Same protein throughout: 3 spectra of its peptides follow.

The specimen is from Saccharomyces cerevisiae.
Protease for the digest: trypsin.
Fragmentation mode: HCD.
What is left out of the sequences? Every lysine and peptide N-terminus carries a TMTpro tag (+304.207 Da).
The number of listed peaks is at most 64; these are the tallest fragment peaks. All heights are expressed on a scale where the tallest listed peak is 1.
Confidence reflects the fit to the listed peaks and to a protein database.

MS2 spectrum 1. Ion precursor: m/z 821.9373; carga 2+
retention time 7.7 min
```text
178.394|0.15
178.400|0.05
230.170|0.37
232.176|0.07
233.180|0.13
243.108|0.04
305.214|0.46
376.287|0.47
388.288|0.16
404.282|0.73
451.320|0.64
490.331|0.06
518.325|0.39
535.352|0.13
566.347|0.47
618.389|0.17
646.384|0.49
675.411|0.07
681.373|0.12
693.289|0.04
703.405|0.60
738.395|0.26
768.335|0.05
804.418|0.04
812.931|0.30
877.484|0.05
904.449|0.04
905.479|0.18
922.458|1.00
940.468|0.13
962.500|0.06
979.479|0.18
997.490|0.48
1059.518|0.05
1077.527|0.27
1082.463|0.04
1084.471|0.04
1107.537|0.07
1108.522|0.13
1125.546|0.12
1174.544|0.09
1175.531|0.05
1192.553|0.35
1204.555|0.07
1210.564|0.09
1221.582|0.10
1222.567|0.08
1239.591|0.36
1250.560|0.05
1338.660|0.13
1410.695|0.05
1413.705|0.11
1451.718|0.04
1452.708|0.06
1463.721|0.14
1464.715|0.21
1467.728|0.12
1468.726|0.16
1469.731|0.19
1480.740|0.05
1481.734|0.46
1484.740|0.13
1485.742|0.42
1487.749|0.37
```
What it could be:
1. VNQGW(+15.99)GDDK (confidence 90%)
Explained peaks:
y5-H2O 922.458
b1 404.282
y1 451.320
b4 703.405
b3 646.384
y6 997.490
y2 566.347
a1 376.287
intact tag 305.214
b2 518.325
y8 1239.591
b8 1192.553
precursor-H2O++ 812.931
b7 1077.527
y4 738.395
b5 905.479
y6-H2O 979.479
a3 618.389
y7-NH3 1108.522
y5 940.468
y7 1125.546
y3 681.373
y8-H2O 1221.582
b8-H2O 1174.544
y8-NH3 1222.567
y7-H2O 1107.537
a4 675.411
a2 490.331
b6 962.500
b7-H2O 1059.518
b8-NH3 1175.531
a5 877.484
int. NQ 243.108

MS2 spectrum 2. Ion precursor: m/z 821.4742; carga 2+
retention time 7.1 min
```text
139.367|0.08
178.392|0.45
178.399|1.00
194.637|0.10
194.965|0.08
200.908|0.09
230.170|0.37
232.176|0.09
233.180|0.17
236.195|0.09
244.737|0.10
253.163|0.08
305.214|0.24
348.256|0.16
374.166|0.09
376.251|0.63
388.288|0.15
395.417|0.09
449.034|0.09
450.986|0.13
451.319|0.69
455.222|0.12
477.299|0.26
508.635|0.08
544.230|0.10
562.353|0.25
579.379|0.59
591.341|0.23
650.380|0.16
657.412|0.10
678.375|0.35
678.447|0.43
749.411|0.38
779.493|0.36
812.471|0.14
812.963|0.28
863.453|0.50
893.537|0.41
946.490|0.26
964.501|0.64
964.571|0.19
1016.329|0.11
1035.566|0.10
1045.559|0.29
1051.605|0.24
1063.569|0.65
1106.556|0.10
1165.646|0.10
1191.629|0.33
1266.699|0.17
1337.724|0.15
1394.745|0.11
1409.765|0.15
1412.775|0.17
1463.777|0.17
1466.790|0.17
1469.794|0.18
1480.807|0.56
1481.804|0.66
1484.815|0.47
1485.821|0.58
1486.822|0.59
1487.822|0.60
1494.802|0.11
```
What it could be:
1. ATNSANTVQK (confidence 99%)
Explained peaks:
y1 451.319
b8 1063.569
b7 964.501
b1 376.251
y2 579.379
b6 863.453
y3 678.447
y5 893.537
b5 749.411
y4 779.493
b4 678.375
b9 1191.629
b8-H2O 1045.559
precursor-NH3++ 812.963
b7-H2O 946.490
b2 477.299
y2-NH3 562.353
y7 1051.605
intact tag 305.214
b3 591.341
y6 964.571
y9 1266.699
a4 650.380
a1 348.256
precursor-H2O++ 812.471
y8 1165.646
int. TNSA 374.166

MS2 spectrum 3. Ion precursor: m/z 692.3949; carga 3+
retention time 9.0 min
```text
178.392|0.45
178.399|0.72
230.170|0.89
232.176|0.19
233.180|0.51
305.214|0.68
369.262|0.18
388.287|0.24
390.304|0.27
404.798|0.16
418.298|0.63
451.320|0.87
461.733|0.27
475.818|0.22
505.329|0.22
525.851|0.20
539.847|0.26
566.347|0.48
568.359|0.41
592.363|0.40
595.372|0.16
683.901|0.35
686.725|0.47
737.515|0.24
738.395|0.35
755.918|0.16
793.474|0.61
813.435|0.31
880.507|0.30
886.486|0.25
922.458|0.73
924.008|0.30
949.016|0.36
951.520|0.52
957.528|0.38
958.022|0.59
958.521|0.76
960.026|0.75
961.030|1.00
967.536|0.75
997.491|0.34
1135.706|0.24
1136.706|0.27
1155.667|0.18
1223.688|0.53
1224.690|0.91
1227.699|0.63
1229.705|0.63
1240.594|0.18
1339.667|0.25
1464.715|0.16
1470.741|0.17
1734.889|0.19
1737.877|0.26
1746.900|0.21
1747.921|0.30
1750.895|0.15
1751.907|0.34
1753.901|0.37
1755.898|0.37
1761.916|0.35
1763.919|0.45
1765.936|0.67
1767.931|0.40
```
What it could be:
1. KVNQGW(+15.99)GDDK (confidence 90%)
Explained peaks:
y1 451.320
y5-H2O 922.458
intact tag 305.214
y2 566.347
precursor-NH3+++ 686.725
b5++ 568.359
y4 738.395
y6 997.491
y5-H2O++ 461.733
b5 isotope 1136.706
b4++ 539.847
b5 1135.706
b1 737.515
b3++ 475.818
b1++ 369.262

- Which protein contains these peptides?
  Suppressor protein STM1 (STM1, P39015).

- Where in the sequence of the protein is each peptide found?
  KVNQGWGDDK (105-114), VNQGWGDDK (106-114), ATNSANTVQK (251-260).

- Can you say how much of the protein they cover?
  Sequence coverage is 7% (20 of 273 residues).